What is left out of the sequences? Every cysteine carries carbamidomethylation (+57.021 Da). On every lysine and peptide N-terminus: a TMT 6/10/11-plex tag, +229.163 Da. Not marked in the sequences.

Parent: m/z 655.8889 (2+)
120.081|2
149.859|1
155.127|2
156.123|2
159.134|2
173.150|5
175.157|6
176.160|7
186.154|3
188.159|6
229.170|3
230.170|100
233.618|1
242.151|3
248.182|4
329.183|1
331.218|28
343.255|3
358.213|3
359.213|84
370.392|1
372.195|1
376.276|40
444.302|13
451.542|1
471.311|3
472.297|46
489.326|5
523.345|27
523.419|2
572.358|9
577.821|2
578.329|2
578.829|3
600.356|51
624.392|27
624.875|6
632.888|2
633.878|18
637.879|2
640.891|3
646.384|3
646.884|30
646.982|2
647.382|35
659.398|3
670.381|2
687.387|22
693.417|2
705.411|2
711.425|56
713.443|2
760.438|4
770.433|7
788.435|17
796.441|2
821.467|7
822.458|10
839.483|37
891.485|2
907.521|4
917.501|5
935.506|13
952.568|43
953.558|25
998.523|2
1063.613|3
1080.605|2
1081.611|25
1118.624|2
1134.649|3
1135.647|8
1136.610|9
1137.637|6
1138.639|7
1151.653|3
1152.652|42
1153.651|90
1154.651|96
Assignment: ELQSTFK
How sure: 99%
Modified residues: only the fixed ones
Monoisotopic mass: 1309.7647 Da
Mass error: -1.1 ppm
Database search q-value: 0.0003
Taxon: Mus musculus
Matched peaks:
imm(F)	120.081
tag ion	230.170
int. LQ	242.151
int. LQS	329.183
a_1	331.218
b_1	359.213
y_1	376.276
a_2	444.302
b_2	472.297
y_2	523.345
a_3	572.358
b_3	600.356
y_3	624.392
precursor-H2O 2+	646.884
precursor-NH3 2+	647.382
b_4	687.387
y_4-H2O	693.417
y_4	711.425
a_5	760.438
b_5-H2O	770.433
b_5	788.435
y_5-H2O	821.467
y_5-NH3	822.458
y_5	839.483
b_6-H2O	917.501
b_6	935.506
y_6	952.568

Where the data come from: Species: Mus musculus. The sample: material: brain; tmt mix: wobbler and wild type; fraction: 12. Enzyme: trypsin. Mass spectrometer: Q Exactive.